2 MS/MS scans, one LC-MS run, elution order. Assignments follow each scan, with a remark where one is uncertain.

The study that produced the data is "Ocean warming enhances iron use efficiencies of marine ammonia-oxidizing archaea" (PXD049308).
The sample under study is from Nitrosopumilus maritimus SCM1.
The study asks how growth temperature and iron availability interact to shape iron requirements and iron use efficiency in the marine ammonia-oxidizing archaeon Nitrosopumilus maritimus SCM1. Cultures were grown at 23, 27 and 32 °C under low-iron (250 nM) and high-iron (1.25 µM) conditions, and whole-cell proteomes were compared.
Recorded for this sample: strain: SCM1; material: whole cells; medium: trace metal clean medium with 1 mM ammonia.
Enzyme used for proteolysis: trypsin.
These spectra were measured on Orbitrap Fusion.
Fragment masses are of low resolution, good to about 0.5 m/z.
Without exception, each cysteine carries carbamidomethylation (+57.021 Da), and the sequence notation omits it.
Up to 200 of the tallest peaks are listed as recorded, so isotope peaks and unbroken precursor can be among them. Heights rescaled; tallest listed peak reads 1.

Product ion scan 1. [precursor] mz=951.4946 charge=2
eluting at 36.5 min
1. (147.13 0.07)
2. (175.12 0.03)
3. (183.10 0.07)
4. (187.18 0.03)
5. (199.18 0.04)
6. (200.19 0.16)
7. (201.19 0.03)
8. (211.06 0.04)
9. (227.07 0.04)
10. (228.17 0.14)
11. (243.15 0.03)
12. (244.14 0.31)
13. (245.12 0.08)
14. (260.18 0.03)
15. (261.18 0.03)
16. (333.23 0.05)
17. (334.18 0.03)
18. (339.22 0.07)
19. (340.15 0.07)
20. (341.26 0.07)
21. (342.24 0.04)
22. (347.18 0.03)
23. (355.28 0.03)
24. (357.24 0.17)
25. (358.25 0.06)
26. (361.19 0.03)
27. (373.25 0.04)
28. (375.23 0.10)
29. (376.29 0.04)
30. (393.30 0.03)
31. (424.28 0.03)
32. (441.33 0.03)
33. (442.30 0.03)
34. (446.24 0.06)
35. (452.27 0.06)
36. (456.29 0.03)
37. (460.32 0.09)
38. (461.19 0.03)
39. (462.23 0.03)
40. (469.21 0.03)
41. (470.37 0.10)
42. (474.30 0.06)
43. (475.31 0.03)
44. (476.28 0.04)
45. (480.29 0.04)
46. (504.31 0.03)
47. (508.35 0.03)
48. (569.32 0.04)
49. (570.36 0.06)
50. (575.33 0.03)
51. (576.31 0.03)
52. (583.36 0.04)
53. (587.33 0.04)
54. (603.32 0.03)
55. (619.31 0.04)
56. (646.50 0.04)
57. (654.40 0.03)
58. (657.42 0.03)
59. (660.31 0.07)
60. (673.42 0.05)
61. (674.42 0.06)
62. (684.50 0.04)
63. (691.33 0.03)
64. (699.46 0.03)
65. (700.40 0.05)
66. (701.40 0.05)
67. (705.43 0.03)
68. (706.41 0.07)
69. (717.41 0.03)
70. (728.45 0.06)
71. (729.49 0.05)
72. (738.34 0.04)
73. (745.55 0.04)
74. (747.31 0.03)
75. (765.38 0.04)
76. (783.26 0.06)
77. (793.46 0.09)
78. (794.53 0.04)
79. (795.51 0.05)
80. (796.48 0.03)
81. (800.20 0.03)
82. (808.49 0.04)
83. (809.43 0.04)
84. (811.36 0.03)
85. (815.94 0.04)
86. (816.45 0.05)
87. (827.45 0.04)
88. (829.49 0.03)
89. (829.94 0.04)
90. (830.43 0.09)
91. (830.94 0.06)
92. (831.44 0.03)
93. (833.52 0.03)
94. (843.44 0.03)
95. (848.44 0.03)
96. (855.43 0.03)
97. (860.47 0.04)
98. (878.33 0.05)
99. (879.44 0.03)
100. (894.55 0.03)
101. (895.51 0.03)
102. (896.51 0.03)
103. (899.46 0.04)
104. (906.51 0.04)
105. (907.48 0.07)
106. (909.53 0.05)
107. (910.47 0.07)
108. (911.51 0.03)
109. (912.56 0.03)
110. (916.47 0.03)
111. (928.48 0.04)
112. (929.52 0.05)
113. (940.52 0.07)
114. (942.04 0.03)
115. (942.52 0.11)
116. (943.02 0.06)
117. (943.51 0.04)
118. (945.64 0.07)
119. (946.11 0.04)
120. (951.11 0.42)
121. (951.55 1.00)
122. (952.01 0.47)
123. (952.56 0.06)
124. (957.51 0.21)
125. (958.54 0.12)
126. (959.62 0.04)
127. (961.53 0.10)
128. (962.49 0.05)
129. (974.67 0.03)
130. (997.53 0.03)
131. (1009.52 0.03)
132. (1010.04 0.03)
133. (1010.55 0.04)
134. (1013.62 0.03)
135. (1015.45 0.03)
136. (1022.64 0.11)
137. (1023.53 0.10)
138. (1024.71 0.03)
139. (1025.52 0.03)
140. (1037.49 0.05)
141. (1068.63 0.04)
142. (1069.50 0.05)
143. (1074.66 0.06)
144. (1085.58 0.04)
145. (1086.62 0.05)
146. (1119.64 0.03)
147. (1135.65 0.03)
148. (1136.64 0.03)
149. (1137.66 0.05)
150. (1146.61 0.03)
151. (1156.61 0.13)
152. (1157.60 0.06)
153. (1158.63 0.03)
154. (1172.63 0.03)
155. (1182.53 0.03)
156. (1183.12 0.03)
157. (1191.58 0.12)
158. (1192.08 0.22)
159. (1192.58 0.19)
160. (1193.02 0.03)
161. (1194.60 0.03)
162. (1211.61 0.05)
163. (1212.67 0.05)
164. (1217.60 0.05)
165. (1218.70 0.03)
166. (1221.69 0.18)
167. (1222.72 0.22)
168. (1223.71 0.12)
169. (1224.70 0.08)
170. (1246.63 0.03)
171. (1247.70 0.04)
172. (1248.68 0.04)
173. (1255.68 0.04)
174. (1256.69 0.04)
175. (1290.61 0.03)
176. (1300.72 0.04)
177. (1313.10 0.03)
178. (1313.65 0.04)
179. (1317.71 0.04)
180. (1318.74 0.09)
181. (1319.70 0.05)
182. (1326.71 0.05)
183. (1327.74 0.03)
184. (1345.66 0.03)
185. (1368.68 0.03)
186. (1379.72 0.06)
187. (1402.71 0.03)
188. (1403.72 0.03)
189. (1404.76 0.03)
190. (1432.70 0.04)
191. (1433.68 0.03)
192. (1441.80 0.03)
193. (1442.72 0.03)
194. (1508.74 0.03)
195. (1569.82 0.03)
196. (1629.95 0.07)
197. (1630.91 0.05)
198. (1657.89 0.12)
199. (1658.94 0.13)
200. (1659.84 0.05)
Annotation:
* 175.12 = y1 +R
* 460.32 = y4 +AIT
* 646.50 = y6 +AD
* 745.55 = y7 +V
* 860.47 = y8 +D
* 961.53 = y9 +T
* 1074.66 = y10 +L
* 1211.61 = y11 +H
* 504.31 = b4
* 827.45 = b7 +ADH
* 940.52 = b8 +L
* 1156.61 = b10 +TD
* 1255.68 = b11 +V
* 1441.80 = b13 +AD
* 673.42 = b6-17
* 361.19 = a3
* 476.28 = a4
* 942.04 = precursor-18^2
* 461.19 = y4 13C
* 962.49 = y9 13C
* 1157.60 = b10 13C
* 1256.69 = b11 13C
* 1442.72 = b13 13C
Top candidate: IKFDADHLTDVADAITR via the M+1 peak
ID confidence: favoured, 75%
Lower-ranked matches: IKDFADHLTDVADAITR via the M+1 peak [outside chance, 20%]

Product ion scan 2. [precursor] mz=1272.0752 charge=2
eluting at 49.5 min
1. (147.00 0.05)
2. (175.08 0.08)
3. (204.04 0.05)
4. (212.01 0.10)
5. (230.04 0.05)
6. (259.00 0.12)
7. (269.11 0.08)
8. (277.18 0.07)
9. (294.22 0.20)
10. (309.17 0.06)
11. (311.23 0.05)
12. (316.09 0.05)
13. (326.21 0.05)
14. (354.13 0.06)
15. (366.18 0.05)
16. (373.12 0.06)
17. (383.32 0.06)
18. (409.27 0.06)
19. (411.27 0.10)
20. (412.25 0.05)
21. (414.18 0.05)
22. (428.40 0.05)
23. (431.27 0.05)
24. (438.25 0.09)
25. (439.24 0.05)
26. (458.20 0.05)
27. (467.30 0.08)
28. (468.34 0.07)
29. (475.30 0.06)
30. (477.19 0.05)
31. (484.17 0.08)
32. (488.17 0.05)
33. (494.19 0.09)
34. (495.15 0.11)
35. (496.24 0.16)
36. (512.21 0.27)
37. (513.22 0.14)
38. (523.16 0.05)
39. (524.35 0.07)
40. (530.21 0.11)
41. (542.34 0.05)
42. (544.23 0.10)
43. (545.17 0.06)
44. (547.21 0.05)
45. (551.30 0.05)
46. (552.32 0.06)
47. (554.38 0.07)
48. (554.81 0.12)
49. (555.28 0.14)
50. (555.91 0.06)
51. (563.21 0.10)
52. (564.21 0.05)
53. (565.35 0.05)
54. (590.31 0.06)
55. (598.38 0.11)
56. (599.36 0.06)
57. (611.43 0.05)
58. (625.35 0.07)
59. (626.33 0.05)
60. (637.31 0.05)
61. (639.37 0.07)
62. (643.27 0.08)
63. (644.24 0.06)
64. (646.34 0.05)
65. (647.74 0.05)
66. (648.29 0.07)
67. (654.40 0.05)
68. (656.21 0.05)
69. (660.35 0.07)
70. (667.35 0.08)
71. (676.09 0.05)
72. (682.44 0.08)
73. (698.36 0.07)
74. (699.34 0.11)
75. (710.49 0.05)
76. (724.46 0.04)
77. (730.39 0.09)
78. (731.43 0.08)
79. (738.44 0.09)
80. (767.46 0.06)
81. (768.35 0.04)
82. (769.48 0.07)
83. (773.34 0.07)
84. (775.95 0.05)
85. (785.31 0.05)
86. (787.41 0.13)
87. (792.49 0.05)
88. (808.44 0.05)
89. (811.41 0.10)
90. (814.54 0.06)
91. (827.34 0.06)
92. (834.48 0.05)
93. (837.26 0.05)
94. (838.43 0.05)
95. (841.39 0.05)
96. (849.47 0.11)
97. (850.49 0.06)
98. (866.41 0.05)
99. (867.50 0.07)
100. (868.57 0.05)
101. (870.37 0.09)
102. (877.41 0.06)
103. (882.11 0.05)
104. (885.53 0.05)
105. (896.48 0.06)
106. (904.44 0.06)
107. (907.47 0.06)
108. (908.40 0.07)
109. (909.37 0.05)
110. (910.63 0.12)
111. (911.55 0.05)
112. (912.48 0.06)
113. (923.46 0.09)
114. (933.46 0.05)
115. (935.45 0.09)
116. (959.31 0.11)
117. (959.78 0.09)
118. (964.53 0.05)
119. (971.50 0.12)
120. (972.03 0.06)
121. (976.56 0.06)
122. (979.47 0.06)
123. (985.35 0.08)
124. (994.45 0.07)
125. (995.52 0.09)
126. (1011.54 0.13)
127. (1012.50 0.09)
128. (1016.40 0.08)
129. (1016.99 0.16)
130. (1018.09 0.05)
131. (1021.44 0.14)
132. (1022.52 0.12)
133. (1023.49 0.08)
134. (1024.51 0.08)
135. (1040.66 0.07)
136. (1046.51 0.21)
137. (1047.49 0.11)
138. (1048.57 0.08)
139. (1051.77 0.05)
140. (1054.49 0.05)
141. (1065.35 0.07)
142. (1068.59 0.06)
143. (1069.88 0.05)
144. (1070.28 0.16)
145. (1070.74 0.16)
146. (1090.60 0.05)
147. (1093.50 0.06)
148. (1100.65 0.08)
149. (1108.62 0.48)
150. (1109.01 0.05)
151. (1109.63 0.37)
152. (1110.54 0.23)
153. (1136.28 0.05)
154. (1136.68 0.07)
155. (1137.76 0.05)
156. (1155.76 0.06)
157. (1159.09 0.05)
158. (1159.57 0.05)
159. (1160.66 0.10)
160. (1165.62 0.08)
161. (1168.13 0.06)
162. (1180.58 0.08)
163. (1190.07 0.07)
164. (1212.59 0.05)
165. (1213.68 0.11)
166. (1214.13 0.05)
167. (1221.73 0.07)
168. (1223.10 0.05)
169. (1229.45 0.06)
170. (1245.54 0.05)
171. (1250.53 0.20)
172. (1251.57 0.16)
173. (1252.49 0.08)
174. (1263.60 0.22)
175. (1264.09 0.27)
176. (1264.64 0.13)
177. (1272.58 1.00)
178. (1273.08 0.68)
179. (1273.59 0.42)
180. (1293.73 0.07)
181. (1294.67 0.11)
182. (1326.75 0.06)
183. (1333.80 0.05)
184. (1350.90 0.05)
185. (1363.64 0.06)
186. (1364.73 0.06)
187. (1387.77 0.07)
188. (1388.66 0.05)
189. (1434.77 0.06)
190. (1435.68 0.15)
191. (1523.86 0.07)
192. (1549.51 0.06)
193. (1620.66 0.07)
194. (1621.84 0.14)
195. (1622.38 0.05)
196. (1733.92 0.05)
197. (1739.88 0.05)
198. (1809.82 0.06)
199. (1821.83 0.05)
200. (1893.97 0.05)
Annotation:
* 294.22 = y2 +FK
* 409.27 = y3 +D
* 496.24 = y4 +S
* 643.27 = y5 +F
* 730.39 = y6 +S
* 787.41 = y7 +G
* 1021.44 = y9 +SF
* 1250.53 = y11 +ND
* 1363.64 = y12 +I
* 1620.66 = y15 +ADA
* 212.01 = b2 +PN
* 269.11 = b3 +G
* 326.21 = b4 +G
* 383.32 = b5 +G
* 512.21 = b6 +E
* 923.46 = b11
* 994.45 = b12 +A
* 1180.58 = b14 +DA
* 277.18 = y2-17
* 625.35 = y5-18
* 309.17 = b4-17
* 366.18 = b5-17
* 494.19 = b6-18
* 495.15 = b6-17
* 648.29 = b8-18
* 484.17 = a6
* 1022.52 = y9 13C
* 1251.57 = y11 13C
* 1364.73 = y12 13C
Top candidate: PNGGGEPGGSIADAINDSFGSFSDFK
ID confidence: secure, 99%
Lower-ranked matches: nothing close
Calculated monoisotopic mass: 2542.1248 Da | Intensity explained: 16% | Protein: Superoxide dismutase (Nmar_0394, A9A591) | Order not fixed by the main ion series: P1-N2, P7-I11, D13-A14, N16-D17, S18-F19, F25-K26